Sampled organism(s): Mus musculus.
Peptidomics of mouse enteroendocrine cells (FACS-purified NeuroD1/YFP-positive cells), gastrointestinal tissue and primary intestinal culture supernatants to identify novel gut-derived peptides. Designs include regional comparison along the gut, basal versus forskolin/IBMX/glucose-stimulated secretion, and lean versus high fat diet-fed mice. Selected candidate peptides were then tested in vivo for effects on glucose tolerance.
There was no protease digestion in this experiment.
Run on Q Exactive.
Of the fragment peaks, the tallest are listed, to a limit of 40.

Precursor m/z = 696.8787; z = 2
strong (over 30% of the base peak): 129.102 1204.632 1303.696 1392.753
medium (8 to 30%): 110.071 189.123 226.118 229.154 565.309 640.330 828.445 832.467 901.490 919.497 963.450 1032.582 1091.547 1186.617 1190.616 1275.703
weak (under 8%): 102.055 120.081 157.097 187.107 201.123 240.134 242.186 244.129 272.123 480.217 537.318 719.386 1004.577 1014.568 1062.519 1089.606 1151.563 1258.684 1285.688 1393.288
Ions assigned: 189.123 = y2, 828.445 = y9, 1151.563 = y12, 640.330 = y13²⁺, 242.186 = b2, 565.309 = b5, 719.386 = b7, 832.467 = b8, 919.497 = b9, 1032.582 = b10, 1089.606 = b11, 1204.632 = b12, 1303.696 = b13, 901.490 = b9-H2O, 1014.568 = b10-H2O, 1186.617 = b12-H2O, 1285.688 = b13-H2O, 1275.703 = a13, 1392.753 = precursor, 201.123 = internal LS, 272.123 = internal GDV, 102.055 = Imm-E, 110.071 = Imm-H
Leading candidate: IKGEHPGLSIGDVA (prob. 99%)
Mods: none
Molecular formula: C61H101N17O20
Error: +1.4 ppm
Explained intensity: 67%
Protein's organism: Mus musculus
Order taken from the database: G3-H5, P6-G7